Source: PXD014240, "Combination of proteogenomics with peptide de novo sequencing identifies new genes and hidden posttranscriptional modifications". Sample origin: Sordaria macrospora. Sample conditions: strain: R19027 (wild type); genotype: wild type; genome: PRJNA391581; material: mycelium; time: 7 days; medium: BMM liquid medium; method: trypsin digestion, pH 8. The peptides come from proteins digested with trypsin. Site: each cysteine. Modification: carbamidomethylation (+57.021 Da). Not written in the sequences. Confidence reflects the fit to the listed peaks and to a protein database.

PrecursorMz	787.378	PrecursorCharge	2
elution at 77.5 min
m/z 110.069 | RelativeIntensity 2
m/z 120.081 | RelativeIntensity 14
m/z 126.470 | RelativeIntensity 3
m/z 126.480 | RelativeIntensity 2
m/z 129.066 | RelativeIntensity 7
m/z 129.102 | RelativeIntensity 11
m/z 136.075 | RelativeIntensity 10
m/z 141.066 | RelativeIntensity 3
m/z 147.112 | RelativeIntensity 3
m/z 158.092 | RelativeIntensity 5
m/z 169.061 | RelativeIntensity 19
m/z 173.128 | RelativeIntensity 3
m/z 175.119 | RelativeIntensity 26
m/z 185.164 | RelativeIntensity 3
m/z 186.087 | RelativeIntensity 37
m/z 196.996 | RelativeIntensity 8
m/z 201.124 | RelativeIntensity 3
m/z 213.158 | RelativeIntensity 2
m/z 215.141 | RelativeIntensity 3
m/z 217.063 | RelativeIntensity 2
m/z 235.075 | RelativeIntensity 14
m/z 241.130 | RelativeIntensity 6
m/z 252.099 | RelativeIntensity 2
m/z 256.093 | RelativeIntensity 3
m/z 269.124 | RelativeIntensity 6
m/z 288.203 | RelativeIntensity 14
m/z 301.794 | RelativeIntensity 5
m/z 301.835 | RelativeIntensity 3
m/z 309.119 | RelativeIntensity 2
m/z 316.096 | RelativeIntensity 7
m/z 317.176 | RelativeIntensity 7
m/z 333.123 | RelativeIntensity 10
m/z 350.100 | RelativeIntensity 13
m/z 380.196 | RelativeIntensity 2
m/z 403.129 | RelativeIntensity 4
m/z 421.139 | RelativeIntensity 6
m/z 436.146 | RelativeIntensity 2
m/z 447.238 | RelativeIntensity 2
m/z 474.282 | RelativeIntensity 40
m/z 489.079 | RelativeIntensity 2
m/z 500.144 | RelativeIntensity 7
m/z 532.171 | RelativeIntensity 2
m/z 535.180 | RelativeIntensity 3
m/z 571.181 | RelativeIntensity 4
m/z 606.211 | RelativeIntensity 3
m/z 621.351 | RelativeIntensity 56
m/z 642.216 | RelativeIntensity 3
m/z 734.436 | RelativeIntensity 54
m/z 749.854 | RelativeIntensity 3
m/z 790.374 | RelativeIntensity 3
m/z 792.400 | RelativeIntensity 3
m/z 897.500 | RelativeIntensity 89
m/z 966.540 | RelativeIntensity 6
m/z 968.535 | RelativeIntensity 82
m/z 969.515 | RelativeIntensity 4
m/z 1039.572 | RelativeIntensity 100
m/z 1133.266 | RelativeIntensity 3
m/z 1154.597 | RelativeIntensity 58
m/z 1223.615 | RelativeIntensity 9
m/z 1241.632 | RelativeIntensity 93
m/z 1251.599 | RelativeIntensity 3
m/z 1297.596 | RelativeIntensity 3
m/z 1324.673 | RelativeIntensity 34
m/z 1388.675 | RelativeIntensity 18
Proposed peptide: GQM[Oxidation]SDAAYLFWIR
Reliability: high, 99%
Close rivals: -
Explained intensity: 86%
Cleavages seen: 11 of 12
Protein: Presequence protease, mitochondrial (SMACR_03968, A0A8S9A362)
Protein positions: 199-211
Measured neutral mass: 1572.741 Da
Labelled peaks:
Imm-F	120.081
Imm-Y	136.075
a2	158.092
b2-NH3	169.061
y1	175.119
b2	186.087
internal M[Oxidation]S-H2O	217.063
internal M[Oxidation]S	235.075
b3-CH4SO	269.124
y2	288.203
b3-NH3	316.096
b3	333.123
internal M[Oxidation]SD	350.100
b4-NH3	403.129
internal M[Oxidation]SDA	421.139
internal LFW	447.238
y3	474.282
b5	535.180
y4	621.351
y5	734.436
y12-H2O^2	749.854
y6	897.500
y7	968.535
y8	1039.572
y9	1154.597
y10-H2O	1223.615
y10	1241.632
y11-CH4SO	1324.673
y11	1388.675